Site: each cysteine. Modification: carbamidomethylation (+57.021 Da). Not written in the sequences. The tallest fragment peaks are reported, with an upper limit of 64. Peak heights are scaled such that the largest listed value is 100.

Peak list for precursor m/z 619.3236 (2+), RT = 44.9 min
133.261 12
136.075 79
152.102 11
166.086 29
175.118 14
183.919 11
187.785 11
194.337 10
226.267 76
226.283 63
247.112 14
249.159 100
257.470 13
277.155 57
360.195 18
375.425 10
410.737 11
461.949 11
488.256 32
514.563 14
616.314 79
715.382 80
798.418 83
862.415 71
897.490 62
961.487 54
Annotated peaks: y1 +R 175.118; y3 +NA 360.195; y4 +Q 488.256; y5 +Q 616.314; y6 +V 715.382; y7 +M[+15.9949] 862.415; y8 +V 961.487; b2 +YL 277.155; y7-CH4SO 798.418; y8-CH4SO 897.490; a2 249.159; internal VM[+15.9949] 247.112; immonium Y 136.075
Possible sequences:
#1 YLVM[+15.9949]VQQNAR, probability 0.99
Modified residues: oxidation on M4; Formula: C53H88N16O16S; Precursor error: +3.4 ppm; Backbone bonds with an ion: 7 of 9; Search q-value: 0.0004

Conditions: Organisms in this study: Synechocystis sp. PCC 6803 and Chlamydomonas reinhardtii. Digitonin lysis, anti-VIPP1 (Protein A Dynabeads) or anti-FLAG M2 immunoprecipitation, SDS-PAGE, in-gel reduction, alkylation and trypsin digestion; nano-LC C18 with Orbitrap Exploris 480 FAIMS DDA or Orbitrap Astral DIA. Conditions of this sample: extract: co-immunoprecipitation eluate, in-gel trypsin digest. The peptides result from digestion with trypsin. Frag. method: HCD.